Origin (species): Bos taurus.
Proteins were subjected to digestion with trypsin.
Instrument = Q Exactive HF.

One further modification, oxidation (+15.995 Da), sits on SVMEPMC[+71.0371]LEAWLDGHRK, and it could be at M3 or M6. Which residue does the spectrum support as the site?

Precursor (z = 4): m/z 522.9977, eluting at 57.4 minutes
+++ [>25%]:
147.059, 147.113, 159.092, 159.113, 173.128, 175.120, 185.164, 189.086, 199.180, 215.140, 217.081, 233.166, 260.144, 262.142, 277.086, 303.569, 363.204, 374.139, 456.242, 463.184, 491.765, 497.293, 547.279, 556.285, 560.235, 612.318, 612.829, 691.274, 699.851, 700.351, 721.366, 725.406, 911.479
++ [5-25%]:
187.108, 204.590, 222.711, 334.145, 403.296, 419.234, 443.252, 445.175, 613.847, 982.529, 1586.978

Modification site M3, peptide SVM[+15.9949]EPMC[+71.0371]LEAWLDGHRK. The ions b3 at 334.145, b4 at 463.184 and b5 at 560.235 fit M3 and not M6.

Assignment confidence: almost certain, 99%
Annotation:
* 556.29 = y9^2+
* 497.29 = y4
* 612.83 = y10^2+
* 612.32 = y5
* 463.18 = b4
* 159.11 = a2
* 547.28 = y9-H2O^2+
* 725.41 = y6
* 700.35 = y11^2+ iso1
* 491.77 = y8^2+
* 374.14 = internal-M[+15.9949]EP
* 277.09 = internal-M[+15.9949]E
* 159.09 = immonium W
* 147.11 = y1
* 699.85 = y11^2+
* 456.24 = y7^2+
* 691.27 = b6
* 363.20 = y6^2+
* 911.48 = y7
* 560.24 = b5
* 334.15 = b3
* 982.53 = y8
* 445.18 = b4-H2O
* 187.11 = b2